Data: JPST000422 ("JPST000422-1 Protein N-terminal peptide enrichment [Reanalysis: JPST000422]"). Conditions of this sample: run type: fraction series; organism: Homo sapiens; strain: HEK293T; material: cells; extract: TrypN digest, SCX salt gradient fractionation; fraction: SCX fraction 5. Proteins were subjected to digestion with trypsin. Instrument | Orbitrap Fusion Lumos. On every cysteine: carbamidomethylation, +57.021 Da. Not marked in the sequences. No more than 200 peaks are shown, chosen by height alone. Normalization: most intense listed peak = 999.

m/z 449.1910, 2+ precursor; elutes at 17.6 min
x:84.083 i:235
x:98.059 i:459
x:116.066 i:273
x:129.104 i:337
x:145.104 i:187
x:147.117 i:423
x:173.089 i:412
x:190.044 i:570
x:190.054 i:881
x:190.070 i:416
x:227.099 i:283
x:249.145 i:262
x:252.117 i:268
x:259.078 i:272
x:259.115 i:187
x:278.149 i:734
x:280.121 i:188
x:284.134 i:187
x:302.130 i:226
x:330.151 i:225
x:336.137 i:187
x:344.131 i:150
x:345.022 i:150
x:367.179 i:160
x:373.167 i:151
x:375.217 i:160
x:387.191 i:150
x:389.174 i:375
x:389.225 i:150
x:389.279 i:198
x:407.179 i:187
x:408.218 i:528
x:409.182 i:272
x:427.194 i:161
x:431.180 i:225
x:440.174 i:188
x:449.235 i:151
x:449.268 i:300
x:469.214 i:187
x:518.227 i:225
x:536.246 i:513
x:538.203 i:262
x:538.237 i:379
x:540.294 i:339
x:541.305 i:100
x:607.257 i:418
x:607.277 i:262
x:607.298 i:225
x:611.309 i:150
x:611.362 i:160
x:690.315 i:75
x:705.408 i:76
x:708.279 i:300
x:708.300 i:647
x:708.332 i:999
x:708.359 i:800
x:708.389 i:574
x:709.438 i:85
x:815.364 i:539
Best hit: [+42.0106]-M[+15.9949]TAEEMK (confidence 99%)
Monoisotopic mass: 896.3620 Da; Error: +6.1 ppm; Intensity explained: 31%; Bond coverage: 5 of 6; Residues the ladder does not order: none
Marked peaks:
* 708.33 = y6
* 190.05 = b1
* 278.15 = y2
* 536.25 = y4
* 147.12 = y1
* 389.17 = y3-H2O
* 129.10 = y1-H2O
* 607.28 = y5
* 84.08 = imm(K-NH3)
* 431.18 = internal-TAEE
* 518.23 = y4-H2O
* 440.17 = prec-H2O²⁺
* 344.13 = b3-H2O
* 690.32 = y6-H2O